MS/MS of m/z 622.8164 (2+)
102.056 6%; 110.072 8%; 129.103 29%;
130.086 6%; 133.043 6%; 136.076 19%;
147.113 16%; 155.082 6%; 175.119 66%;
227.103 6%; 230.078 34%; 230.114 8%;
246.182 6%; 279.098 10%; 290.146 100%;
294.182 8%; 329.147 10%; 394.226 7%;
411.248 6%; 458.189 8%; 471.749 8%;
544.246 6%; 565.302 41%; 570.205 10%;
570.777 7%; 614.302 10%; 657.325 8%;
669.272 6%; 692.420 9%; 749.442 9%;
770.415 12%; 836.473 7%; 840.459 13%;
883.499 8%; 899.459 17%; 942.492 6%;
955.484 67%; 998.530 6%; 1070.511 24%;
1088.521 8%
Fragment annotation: 102.06 immonium E, 175.12 y1+, 230.08 b2+, 290.15 y2+, 329.15 b3+, 394.23 y6++, 458.19 b4+, 544.25 y4-NH3+, 565.30 y9++, 614.30 precursor-NH3++, 770.42 y6-NH3+, 840.46 b7+, 899.46 y7-NH3+, 955.48 b8+, 998.53 y8-NH3+, 1070.51 b9+
Best candidate: DNVEIIRDDR, 0.99
Modified residues: none
Mass error: +2.1 ppm
Share of listed intensity explained: 66%
Cleavages seen: 7 of 9
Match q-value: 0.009
Order not fixed by the main ion series: I5-R7

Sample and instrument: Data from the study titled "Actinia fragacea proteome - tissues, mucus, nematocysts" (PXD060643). Species sampled: Actinia fragacea. Sample conditions: extract: SDT buffer protein extract, trypsin digest. The digestion used trypsin. For these measurements the instrument was Q Exactive HF and fragmentation was done by HCD.